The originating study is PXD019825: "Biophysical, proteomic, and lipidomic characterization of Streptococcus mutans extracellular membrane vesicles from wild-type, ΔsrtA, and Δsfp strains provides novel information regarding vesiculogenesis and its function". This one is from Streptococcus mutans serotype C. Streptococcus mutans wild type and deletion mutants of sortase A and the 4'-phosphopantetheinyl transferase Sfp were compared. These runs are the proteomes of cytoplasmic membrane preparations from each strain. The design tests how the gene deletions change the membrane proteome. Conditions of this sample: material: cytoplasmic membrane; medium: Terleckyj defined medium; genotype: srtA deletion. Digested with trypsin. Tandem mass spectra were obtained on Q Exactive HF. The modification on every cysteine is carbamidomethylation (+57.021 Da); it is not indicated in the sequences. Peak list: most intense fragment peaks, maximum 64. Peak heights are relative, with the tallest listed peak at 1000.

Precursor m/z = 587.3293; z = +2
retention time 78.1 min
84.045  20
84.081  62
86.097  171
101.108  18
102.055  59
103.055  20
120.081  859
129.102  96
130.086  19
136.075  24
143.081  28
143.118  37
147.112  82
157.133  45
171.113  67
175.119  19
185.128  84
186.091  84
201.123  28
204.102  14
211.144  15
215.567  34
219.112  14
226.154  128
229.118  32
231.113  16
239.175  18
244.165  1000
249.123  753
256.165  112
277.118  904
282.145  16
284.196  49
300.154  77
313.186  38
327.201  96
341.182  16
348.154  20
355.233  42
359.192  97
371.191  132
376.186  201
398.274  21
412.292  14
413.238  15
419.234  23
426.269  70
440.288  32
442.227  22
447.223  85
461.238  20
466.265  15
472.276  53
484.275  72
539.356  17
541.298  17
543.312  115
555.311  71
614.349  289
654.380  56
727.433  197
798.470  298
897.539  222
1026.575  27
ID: FEVAIAALDPK - confident, 99%
Mass error: -0.1 ppm | Explained intensity: 90% | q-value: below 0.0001 | Neutral mass: 1172.644 Da | Order taken from the database: none
Peak assignments: E-H2O immonium at 84.045; K-NH3 immonium at 84.081; L/I immonium at 86.097; K immonium at 101.108; E immonium at 102.055; F immonium at 120.081; y1-H2O at 129.102; y1-NH3 at 130.086; internal AA at 143.081; internal VA-CO at 143.118; y1 at 147.112; internal AI-CO at 157.133; internal VA at 171.113; internal AI at 185.128; internal EV-CO at 201.123; y2-H2O at 226.154; internal EV at 229.118; y2 at 244.165; a2 at 249.123; internal AIA at 256.165; b2 at 277.118; internal EVA-H2O at 282.145; internal VAI at 284.196; internal EVA at 300.154; internal AIAA at 327.201; y3-H2O at 341.182; internal VAIA at 355.233; y3 at 359.192; internal AALD at 371.191; b3 at 376.186; internal EVAI at 413.238; b4 at 447.223; y4 at 472.276; y5 at 543.312; y6 at 614.349; y7 at 727.433; y8 at 798.470; y9 at 897.539; y10 at 1026.575